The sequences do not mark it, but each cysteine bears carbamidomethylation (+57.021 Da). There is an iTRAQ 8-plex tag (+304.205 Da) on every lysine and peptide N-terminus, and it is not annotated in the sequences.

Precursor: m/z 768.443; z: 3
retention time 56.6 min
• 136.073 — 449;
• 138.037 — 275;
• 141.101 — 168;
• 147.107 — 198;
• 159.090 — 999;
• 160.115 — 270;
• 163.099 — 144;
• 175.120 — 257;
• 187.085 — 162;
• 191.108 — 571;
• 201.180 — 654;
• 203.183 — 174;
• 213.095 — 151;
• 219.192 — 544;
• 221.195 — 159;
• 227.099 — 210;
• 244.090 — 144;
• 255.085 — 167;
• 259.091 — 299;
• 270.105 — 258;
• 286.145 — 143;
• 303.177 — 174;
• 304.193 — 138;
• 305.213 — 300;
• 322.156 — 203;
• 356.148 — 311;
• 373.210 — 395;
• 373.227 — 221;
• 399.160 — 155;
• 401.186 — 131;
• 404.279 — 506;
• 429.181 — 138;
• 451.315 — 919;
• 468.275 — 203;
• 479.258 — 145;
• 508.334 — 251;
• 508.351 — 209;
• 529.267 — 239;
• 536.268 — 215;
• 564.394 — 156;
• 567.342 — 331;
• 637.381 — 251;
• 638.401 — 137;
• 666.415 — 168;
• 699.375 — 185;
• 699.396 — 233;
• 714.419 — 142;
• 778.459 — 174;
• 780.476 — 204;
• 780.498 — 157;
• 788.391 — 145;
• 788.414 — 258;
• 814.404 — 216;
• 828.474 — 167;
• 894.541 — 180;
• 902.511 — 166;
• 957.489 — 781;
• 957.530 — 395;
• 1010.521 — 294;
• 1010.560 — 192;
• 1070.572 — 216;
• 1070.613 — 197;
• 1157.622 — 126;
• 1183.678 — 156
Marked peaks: y1 +K (451.315), y2 +L (564.394), y4 +SE (780.476), b1 +V (404.279), b2 +Y (567.342), b3 +F (714.419), b5 +NE (957.489), b6 +I (1070.572), b7 +L (1183.678), immonium Y (136.073), cleaved tag (305.213)
Likeliest peptide: VYFNEILIGGLSELK
Chance of being right: 0.99
Modifications: only the fixed ones; Bond coverage: 9 of 14; Precursor neutral mass: 2302.307 Da; Stretches of unproven order: N4-E5, I8-L11, S12-E13

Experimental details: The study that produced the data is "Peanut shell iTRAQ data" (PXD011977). Species sampled: Arachis hypogaea. The sample: run type: fraction series; material: shell; extract: high-pH reversed-phase peptide fraction; itraq channels: mixed treatment conditions. Cleavage enzyme: trypsin. MS/MS acquired on TripleTOF 5600.